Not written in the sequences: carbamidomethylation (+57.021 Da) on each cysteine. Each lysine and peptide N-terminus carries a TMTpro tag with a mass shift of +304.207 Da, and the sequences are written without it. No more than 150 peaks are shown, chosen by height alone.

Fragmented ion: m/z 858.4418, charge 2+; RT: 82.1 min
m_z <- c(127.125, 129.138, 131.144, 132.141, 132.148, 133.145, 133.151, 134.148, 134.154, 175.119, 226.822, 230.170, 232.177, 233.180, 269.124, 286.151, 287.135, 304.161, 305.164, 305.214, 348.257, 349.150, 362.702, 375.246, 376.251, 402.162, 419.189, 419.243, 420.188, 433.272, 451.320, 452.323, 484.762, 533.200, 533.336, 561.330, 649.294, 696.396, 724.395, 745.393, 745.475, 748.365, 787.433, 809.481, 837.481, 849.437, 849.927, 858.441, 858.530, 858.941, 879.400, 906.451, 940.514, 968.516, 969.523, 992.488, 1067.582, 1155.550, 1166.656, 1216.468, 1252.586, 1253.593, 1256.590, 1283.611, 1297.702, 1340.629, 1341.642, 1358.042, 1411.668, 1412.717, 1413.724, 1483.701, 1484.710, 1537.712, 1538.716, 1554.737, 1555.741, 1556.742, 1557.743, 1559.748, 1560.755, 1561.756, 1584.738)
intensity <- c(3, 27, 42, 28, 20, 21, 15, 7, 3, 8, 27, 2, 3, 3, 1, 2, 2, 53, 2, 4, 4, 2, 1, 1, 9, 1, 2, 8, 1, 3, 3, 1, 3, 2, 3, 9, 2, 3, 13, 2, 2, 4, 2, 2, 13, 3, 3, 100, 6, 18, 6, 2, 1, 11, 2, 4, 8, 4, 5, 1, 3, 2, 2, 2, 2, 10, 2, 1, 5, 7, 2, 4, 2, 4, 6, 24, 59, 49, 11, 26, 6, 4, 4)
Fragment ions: y1 175.119 | y2 304.161 | y3 419.189 | y5 649.294 | y6 748.365 | y7 879.400 | y8 992.488 | y9 1155.550 | y10 1283.611 | y11 1340.629 | b1 376.251 | b2 433.272 | b3 561.330 | b4 724.395 | b5 837.481 | b6 968.516 | b7 1067.582 | b8 1166.656 | b9 1297.702 | b10 1412.717 | y2-H2O 286.151 | y2-NH3 287.135 | y3-NH3 402.162 | y4-NH3 533.200 | a1 348.257 | a3 533.336 | a4 696.396 | a5 809.481 | parent-H2O++ 849.437 | parent-NH3++ 849.927 | parent++ 858.441 | int. GQY 349.150 | intact tag 305.214 | tag reporter 127.125 | tag reporter 129.138 | tag reporter 131.144 | tag reporter 132.141 | tag reporter 132.148 | tag reporter 133.145 | tag reporter 133.151 | tag reporter 134.148 | tag reporter 134.154 | y2 M+1 305.164 | parent++ M+1 858.941 | b6 M+1 969.523 | y11 M+1 1341.642 | b10 M+1 1413.724
Interpretation: AGQYLMVVMDER, probability 0.99
Mods: only the fixed ones
Formula: C68[13C]7H123N17[15N]2O22S2
Theoretical neutral mass: 1714.8707 Da
Precursor error: -1.0 ppm
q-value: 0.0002
Order taken from the database: none

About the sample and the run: The enzyme used for digestion was trypsin. Spectrometer: Orbitrap Fusion Lumos.